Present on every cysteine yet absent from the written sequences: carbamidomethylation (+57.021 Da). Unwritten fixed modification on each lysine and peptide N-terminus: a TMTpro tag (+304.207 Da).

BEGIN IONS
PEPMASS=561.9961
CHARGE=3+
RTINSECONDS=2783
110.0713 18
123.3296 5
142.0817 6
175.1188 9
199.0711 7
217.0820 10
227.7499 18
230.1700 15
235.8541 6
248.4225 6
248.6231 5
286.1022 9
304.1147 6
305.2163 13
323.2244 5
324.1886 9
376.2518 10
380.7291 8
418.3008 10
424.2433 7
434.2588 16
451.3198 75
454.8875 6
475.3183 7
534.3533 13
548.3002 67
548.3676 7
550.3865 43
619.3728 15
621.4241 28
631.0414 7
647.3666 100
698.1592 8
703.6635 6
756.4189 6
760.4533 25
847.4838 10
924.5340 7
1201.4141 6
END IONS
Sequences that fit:
* ENVLSSEAVK	very high, 99%
Error: -2.1 ppm; Matched intensity: 68%; Backbone bonds with an ion: 8 of 9; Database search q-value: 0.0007; Source protein: Very large A-kinase anchor protein (CRYBG3, Q68DQ2); Protein positions: 63-72; Precursor neutral mass: 1682.966 Da
Peak identities: SE-H2O internal = 199.0711; SE internal = 217.0820; SSE-H2O internal = 286.1022; SSE internal = 304.1147; intact tag = 305.2163; b1 = 434.2588; y1 = 451.3198; b2 = 548.3002; y2 = 550.3865; a3 = 619.3728; y3 = 621.4241; b3 = 647.3666; b4 = 760.4533; b5 = 847.4838; y6 = 924.5340

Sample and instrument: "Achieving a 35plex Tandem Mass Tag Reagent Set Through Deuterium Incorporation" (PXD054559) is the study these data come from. The sample was sourced from Homo sapiens. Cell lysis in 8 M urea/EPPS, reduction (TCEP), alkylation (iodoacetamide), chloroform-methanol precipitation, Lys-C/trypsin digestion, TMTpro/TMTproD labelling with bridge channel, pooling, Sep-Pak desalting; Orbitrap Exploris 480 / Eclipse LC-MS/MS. The sample: material: cells. Enzymatic digestion was performed using trypsin. Peptides were fragmented with HCD.